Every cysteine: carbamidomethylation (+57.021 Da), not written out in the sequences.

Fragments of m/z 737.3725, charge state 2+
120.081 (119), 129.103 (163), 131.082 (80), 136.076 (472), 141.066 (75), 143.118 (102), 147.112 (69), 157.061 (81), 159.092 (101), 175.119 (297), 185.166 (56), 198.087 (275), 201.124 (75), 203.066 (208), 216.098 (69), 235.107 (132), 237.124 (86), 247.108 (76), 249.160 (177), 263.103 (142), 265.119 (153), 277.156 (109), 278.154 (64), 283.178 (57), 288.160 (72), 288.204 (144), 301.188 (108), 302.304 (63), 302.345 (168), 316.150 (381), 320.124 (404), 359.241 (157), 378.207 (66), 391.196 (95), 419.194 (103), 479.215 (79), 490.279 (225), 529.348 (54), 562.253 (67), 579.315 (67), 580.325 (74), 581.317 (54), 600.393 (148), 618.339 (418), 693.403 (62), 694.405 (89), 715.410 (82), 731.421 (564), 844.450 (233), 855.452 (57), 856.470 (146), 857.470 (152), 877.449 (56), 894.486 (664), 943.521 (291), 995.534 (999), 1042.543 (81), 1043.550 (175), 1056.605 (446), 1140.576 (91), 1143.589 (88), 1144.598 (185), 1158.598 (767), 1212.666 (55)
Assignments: 175.119 y1, 288.204 y2, 359.241 y3, 490.279 y4, 618.339 y5, 731.421 y6, 894.486 y7, 995.534 y8, 1158.598 y9, 203.066 b2, 316.150 b3, 479.215 b4, 562.253 b5-H2O, 237.124 internal YT-CO, 247.108 internal YT-H2O, 249.160 internal IY-CO, 265.119 internal YT, 277.156 internal IY, 136.076 immonium Y
Peptide: SDIYTYLQMALR
Posterior probability: 99%
Precursor mass error: -2.0 ppm; Share of listed intensity explained: 53%; Bond coverage: 10 of 11; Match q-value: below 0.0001; Protein: Protein 21.1 (QR46_2722, A0A132NT97); Species: Giardia duodenalis
Probable second peptide in the scan: DFGVLVEDAGIALR (2+, m/z 737.90): 263.103 b2, 320.124 b3, 419.194 b4, 529.348 y5, 715.410 y7, 844.450 y8, 943.521 y9, 1056.605 y10

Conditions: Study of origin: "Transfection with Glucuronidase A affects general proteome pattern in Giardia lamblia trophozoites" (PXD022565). The sample was obtained from Giardia duodenalis assemblage B. The sample: strain: WBC6; material: trophozoites; genotype: wild type (untransfected); medium: modified TYI-S-33. The digest was prepared with trypsin. For these measurements the instrument was Q Exactive HF and fragmentation was done by HCD.